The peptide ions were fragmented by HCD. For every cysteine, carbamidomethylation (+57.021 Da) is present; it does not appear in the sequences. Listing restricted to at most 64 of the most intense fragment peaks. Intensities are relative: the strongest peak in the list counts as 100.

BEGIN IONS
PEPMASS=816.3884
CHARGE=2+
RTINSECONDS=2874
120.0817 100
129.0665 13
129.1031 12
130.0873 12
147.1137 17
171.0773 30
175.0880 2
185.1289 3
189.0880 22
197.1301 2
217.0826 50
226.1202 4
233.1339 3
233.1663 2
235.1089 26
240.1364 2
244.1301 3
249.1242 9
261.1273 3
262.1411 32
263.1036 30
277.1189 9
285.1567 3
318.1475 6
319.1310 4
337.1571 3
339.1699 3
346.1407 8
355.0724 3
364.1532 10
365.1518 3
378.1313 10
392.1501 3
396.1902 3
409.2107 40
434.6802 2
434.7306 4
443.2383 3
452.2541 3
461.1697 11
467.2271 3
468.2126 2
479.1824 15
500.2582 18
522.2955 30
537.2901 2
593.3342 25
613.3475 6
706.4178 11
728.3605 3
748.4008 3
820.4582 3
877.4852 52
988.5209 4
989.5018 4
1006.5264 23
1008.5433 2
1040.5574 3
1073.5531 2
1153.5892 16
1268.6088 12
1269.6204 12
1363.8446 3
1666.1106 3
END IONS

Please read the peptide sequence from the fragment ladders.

Neutral precursor mass: 1630.762 Da, from m/z 816.3884 at charge 2+.

y fragments, read from the C-terminus, starting with one water and one proton (19.018):
y1 147.1137: +128.0959 = K
y2 262.1411: +115.0274 = D
y3 409.2107: +147.0696 = F
y4 522.2955: +113.0848 = L/I
y5 593.3342: +71.0387 = A
y6 706.4178: +113.0836 = L/I
y7 820.4582: +114.0404 = N
y8 877.4852: +57.0270 = G
y9 1006.5264: +129.0412 = E
y10 1153.5892: +147.0628 = F
y11 1268.6088: +115.0196 = D
How far from the last y ion to MH+? 363.16 = unidentified residues

Beginning at a proton (1.007), read the b ions from the N-terminus:
b2 217.0826: +216.0753 = perhaps D + T, or E + S (order unknown)
b3 364.1532: +147.0706 = F
b4 479.1824: +115.0292 = D

Putting the steps together: [216.0753 Da]FDFEGNLALFDK. This is not a full sequence. I and L are not distinguished.

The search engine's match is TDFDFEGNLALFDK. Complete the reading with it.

216.0753 = TD (calculated 216.075)
The whole peptide comes to 1630.752 Da, against 1630.762 measured.

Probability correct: 99%
Matched peaks: 120.0817 = Imm-F; 129.1031 = y(1)-H2O; 130.0873 = y(1)-NH3; 147.1137 = y(1); 185.1289 = LA internal; 189.0880 = a(2); 217.0826 = b(2); 235.1089 = DF-CO internal; 244.1301 = y(2)-H2O; 249.1242 = FE-CO internal; 262.1411 = y(2); 263.1036 = DF internal; 277.1189 = FE internal; 285.1567 = GNL internal; 346.1407 = b(3)-H2O; 364.1532 = b(3); 378.1313 = DFD internal; 392.1501 = DFE internal; 409.2107 = y(3); 461.1697 = b(4)-H2O; 479.1824 = b(4); 522.2955 = y(4); 593.3342 = y(5); 706.4178 = y(6); 820.4582 = y(7); 877.4852 = y(8); 988.5209 = y(9)-H2O; 989.5018 = y(9)-NH3; 1006.5264 = y(9); 1153.5892 = y(10); 1268.6088 = y(11); 1269.6204 = y(11) M+1